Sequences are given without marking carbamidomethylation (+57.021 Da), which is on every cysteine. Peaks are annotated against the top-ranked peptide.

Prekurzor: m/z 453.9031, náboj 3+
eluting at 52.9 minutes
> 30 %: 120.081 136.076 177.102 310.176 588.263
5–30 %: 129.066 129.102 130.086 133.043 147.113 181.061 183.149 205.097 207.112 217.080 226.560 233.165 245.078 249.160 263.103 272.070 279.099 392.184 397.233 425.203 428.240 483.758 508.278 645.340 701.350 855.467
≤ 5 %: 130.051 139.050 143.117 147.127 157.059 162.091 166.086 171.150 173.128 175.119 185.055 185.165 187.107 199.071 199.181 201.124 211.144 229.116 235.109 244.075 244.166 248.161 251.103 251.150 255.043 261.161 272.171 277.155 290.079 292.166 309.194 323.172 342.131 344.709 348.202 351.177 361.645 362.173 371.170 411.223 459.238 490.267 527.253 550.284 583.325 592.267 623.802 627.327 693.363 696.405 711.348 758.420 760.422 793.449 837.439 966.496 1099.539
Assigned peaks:
120.08	imm. F
136.08	imm. Y
233.17	a2
129.10	y1-H2O
508.28	y4
147.11	y1
855.47	y7
428.24	y7++
130.09	y1-NH3
483.76	y8-H2O++
645.34	y5
627.33	y5-H2O
248.16	y2
348.20	int PLH
1099.54	y9
261.16	b2
758.42	y6
966.50	y8-H2O
323.17	y5++
411.22	y3
342.13	int DEP
490.27	y4-H2O
623.80	y10++
362.17	int PYT
Peptide call: LFDEPLHPYTK
Match confidence: very strong
PTMs: none
Chemical formula: C65H94N14O18
Precursor mass error: +0.3 ppm
Cleavages seen: 9 of 10
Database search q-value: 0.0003
Protein match: Peptide ABC transporter ATP-binding protein (CBS1_10015, A0ABX5QU85)
Location: 313-323
Organism: Fervidobacterium changbaicum
Precursor neutral mass: 1358.687 Da
Specificity: one end was not made by the enzyme

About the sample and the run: The sample derives from Fervidobacterium changbaicum. Recorded for this sample: strain: CBS-1; genome: CP026721. The digestion used trypsin. The instrument used was Orbitrap Exploris 480.